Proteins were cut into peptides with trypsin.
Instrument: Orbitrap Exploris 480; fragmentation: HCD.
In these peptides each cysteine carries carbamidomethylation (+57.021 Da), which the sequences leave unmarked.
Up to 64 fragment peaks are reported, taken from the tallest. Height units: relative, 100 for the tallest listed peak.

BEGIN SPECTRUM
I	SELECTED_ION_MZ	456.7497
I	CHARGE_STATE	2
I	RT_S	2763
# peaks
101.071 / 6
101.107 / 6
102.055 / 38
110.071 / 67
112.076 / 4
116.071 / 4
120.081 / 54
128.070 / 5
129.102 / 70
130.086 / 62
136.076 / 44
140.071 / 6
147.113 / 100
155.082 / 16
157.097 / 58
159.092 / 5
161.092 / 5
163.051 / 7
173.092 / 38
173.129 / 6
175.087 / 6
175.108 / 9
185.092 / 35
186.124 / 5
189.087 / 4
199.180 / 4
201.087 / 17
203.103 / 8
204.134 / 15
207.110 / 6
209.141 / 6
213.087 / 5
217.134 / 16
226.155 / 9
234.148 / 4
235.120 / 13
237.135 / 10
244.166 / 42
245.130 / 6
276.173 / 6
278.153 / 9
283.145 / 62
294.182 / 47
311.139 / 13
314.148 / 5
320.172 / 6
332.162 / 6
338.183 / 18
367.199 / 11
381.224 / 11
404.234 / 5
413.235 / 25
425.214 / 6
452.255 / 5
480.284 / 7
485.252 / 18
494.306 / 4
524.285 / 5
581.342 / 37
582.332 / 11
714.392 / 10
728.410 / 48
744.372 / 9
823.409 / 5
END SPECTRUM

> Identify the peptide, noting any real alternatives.
SPFSIHPK
Match confidence: 0.99

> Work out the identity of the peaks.
101.107: imm(K), 110.071: imm(H), 120.081: imm(F), 129.102: y1-H2O, 130.086: y1-NH3, 147.113: y1, 157.097: a2, 185.092: b2, 217.134: int. PF-CO, 226.155: y2-H2O, 235.120: int. HP, 244.166: y2, 245.130: int. PF, 314.148: b3-H2O, 320.172: int. SIH-H2O, 332.162: b3, 338.183: int. SIH, 381.224: y3, 404.234: y7-H2O(2+), 413.235: y7(2+), 485.252: int. FSIH, 494.306: y4, 581.342: y5, 728.410: y6

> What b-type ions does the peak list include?
b2 and b3.